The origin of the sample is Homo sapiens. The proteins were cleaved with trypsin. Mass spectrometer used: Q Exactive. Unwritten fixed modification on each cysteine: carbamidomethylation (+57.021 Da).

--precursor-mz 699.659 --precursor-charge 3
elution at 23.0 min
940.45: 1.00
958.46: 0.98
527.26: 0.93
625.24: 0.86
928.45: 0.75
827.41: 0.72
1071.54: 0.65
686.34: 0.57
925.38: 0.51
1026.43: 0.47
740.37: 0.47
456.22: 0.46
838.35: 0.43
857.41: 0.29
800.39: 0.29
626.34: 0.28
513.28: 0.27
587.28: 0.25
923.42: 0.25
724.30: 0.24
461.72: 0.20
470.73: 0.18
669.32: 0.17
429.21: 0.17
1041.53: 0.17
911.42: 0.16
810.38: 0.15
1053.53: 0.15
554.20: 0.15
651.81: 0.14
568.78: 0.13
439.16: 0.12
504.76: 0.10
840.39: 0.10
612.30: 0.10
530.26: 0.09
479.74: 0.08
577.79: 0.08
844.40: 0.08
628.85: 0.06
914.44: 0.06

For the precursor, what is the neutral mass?
The neutral mass is 2095.955 Da, from (m/z − 1.00728) × 3.

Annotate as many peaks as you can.
b_9^2+ at 429.21; y_3 at 439.16; y_4-98 at 456.22; b_10-18^2+ at 470.73; b_10^2+ at 479.74; y_5-98 at 527.26; b_5 at 530.26; y_4 at 554.20; b_12-18^2+ at 577.79; b_6 at 587.28; y_5 at 625.24; y_6-98 at 626.34; b_7-17 at 669.32; b_7 at 686.34; y_6 at 724.30; y_7-98 at 740.37; b_8 at 800.39; y_8-98 at 827.41; y_7 at 838.35; b_9-17 at 840.39; b_9 at 857.41; y_8 at 925.38; y_9-98 at 928.45; b_10-18 at 940.45; b_10 at 958.46; y_9 at 1026.43; y_10-98 at 1041.53; b_11-18 at 1053.53; b_11 at 1071.54

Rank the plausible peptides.
- KGTENGVNGTLTSNVADS(+79.97)PR: firm

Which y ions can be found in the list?
y3, y4, y5, y6, y7, y8 and y9.

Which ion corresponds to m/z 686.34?
The ion b_7 gives the peak at m/z 686.34; it corresponds to the first 7 residues (KGTENGV), charge 1+.

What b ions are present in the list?
b5, b6, b7, b8, b9, b10 and b11.